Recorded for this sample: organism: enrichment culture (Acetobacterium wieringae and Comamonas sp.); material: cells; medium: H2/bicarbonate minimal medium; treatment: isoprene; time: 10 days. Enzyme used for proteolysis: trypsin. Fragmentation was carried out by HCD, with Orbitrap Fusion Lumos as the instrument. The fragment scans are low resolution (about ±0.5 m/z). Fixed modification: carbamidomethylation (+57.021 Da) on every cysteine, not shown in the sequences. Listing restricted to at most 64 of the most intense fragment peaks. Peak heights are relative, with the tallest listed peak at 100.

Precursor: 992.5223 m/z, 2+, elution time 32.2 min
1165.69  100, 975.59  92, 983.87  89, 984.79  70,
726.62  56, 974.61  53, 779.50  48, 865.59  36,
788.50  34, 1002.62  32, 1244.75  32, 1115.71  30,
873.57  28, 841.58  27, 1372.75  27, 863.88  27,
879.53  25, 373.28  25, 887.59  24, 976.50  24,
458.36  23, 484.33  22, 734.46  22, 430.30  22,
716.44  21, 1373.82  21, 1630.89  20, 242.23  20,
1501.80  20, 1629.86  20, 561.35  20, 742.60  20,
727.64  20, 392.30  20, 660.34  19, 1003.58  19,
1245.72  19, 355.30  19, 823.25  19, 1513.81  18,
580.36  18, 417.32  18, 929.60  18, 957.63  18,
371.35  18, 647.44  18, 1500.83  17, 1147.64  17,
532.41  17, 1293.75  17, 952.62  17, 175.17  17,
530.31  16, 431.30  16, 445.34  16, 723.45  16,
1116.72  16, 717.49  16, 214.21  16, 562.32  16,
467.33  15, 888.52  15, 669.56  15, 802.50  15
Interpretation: QLLEQQEIEAQIKEER
Match confidence: confident, 99%
Mods: none; Elemental formula: C84H142N24O31; Intensity explained: 40%; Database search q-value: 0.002; Residues the ladder does not order: Q1-L2, Q11-I12, K13-E15
What each peak is: y1 175.17, a2 214.21, b2 242.23, b3 355.30, b4-NH3 467.33, b4 484.33, y4 561.35, b6-NH3 723.45, y6 802.50, y7 873.57, precursor-H2O++ 983.87, y8 1002.62, y8 isotope 1003.58, y9 1115.71, y9 isotope 1116.72, b10-NH3 1165.69, y10 1244.75, y10 isotope 1245.72, b11-NH3 1293.75, y11 1372.75, y11 isotope 1373.82, y12 1500.83, y12 isotope 1501.80, y13 1629.86, y13 isotope 1630.89